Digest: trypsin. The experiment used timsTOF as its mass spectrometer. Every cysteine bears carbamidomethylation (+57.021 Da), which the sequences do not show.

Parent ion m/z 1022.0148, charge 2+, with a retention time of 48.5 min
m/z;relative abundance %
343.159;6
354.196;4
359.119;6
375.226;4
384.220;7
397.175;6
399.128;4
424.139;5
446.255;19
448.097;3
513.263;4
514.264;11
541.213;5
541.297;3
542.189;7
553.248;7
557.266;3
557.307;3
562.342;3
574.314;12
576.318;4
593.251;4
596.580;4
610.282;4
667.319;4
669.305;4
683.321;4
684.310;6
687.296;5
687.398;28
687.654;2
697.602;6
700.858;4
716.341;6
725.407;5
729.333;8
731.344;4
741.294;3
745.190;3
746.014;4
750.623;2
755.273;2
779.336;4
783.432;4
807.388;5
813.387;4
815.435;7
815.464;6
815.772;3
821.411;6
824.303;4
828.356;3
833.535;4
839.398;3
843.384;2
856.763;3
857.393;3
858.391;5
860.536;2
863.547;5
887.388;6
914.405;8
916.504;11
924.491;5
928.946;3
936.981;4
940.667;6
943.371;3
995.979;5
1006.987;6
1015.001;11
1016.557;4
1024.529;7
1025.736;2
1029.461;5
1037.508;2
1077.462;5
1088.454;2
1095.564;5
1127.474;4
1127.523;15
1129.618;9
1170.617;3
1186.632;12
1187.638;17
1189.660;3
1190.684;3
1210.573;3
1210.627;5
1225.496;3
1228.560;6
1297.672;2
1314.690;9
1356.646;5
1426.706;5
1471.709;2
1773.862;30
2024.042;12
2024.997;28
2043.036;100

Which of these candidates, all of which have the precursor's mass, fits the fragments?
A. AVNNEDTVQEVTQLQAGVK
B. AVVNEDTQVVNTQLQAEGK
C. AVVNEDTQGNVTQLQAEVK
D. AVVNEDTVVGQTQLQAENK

Which one? C, AVVNEDTQGNVTQLQAEVK.

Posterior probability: 99%
Peak annotations:
| m/z | ion |
|---|---|
| 343.159 | internal VNE |
| 359.119 | internal NED |
| 375.226 | y3 |
| 384.220 | b4 |
| 446.255 | y4 |
| 513.263 | b5 |
| 574.314 | y5 |
| 610.282 | b6-H2O |
| 687.398 | y6 |
| 729.333 | b7 |
| 815.464 | y7 |
| 821.411 | y15-H2O²⁺ |
| 839.398 | b8-H2O |
| 857.393 | b8 |
| 914.405 | b9 |
| 916.504 | y8 |
| 936.981 | y17²⁺ |
| 1127.523 | b11 |
| 1129.618 | y10 |
| 1186.632 | y11 |
| 1187.638 | y11 M+1 |
| 1210.573 | b12-H2O |
| 1228.560 | b12 |
| 1297.672 | y12-NH3 |
| 1314.690 | y12 |
| 1356.646 | b13 |
| 1773.862 | y16 |